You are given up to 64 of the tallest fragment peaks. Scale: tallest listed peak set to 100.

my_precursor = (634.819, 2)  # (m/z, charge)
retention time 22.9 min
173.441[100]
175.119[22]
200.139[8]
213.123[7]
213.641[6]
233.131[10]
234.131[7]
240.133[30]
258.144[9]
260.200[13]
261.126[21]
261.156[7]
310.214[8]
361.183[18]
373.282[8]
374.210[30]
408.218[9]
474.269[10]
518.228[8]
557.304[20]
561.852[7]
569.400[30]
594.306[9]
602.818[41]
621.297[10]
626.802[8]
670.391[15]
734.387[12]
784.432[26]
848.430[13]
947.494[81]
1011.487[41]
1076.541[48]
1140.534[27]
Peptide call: KEYNLM[+15.9949]IGER (prob. 99%)
Monoisotopic mass: 1267.6231 Da
Bonds covered: 8 of 9
Protein: Cell shape-determining protein MreB (mreB2, Q18B05)
Protein positions: 208-217
Species: Clostridioides difficile
Precursor neutral mass: 1267.623 Da
Residues whose order the peaks leave open: G8-E9
Assigned peaks: y_1 (175.119), y_3 (361.183), y_4 (474.269), y_5 (621.297), y_6 (734.387), y_7 (848.430), y_8 (1011.487), y_9 (1140.534), b_2 (258.144), y_5-CH4SO (557.304), y_6-CH4SO (670.391), y_7-CH4SO (784.432), y_8-CH4SO (947.494), y_9-CH4SO (1076.541), b_2-H2O (240.133), b_4-NH3 (518.228), precursor-CH4SO^2 (602.818), LM[+15.9949]I internal (374.210)

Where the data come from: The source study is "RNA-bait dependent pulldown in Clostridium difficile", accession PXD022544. The biological source of the sample is Clostridioides difficile 630. The sample: strain: 630; material: cell lysate; extract: RNA-bait pull-down eluate (streptavidin beads). The protease here was trypsin. The instrument in this experiment was Orbitrap Fusion; ions were fragmented by HCD.